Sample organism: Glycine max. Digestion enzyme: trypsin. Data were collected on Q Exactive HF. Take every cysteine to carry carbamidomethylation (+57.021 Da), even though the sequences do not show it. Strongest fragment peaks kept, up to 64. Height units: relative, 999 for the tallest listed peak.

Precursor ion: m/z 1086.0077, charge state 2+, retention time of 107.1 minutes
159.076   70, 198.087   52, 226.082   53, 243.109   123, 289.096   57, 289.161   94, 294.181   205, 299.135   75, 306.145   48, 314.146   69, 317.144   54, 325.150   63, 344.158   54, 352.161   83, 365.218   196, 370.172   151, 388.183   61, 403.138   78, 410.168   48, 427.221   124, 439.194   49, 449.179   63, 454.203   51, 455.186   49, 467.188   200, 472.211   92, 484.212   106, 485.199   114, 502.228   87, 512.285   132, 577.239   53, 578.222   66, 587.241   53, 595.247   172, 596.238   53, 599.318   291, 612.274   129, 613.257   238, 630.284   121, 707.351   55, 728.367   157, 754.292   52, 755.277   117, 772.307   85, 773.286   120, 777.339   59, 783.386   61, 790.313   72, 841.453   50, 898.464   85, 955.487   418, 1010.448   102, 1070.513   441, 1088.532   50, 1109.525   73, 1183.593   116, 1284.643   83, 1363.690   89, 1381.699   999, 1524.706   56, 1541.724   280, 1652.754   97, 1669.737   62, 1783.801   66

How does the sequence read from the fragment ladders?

For precursor m/z 1086.0077 and charge 2+: neutral mass 2170.001 Da.

y-ion series, C-terminus onward, starting at 19.018 (water plus a proton):
y2 294.181: +275.163 = tentatively F + K, order unknown
y3 365.218: +71.037 = A
y4 512.285: +147.067 = F
y5 599.318: +87.033 = S
y6 728.367: +129.049 = E
y7 841.453: +113.086 = L/I
y8 898.464: +57.011 = G
y9 955.487: +57.023 = G
y10 1070.513: +115.026 = D
y11 1183.593: +113.080 = L/I
y12 1284.643: +101.050 = T
y13 1381.699: +97.056 = P
y14 1541.724: +160.025 = C(+57.02)
From the last y ion up to MH+: 629.28 = unidentified residues

Reading from the N-terminal end, the b series starts at a proton (1.007):
b2 159.076: +158.069 = tentatively A + S, or G + T, order unknown
b4 317.144: +158.068 = tentatively A + S, or G + T, order unknown
b5 388.183: +71.039 = A
b6 502.228: +114.045 = N
b7 630.284: +128.056 = Q
b8 790.313: +160.029 = C(+57.02)

From these steps alone: (158.069 Da)(158.068 Da)ANQCPTLDGGLESFA(275.163 Da). L is written for L/I.

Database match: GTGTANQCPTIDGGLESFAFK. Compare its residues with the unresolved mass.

158.069 = GT (calculated 158.069)
158.068 = GT (calculated 158.069)
275.163 = FK (calculated 275.163)
Its calculated mass is 2170.000 Da, and the precursor gives 2170.001.

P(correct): 0.99
What each peak is: 294.18 y2, 365.22 y3, 512.29 y4, 599.32 y5, 728.37 y6, 841.45 y7, 898.46 y8, 955.49 y9, 1070.51 y10, 1183.59 y11, 1284.64 y12, 1381.70 y13, 1541.72 y14, 159.08 b2, 317.14 b4, 388.18 b5, 502.23 b6, 630.28 b7, 790.31 b8, 1363.69 y13-H2O, 1524.71 y14-NH3, 1652.75 y15-NH3, 198.09 b3-H2O, 299.14 b4-H2O, 370.17 b5-H2O, 484.21 b6-H2O, 485.20 b6-NH3, 612.27 b7-H2O, 613.26 b7-NH3, 772.31 b8-H2O, 773.29 b8-NH3, 243.11 NQ internal, 289.10 QC internal, 306.15 SFA internal, 314.15 ANQ internal, 344.16 GTAN internal, 403.14 NQC internal, 427.22 PTID internal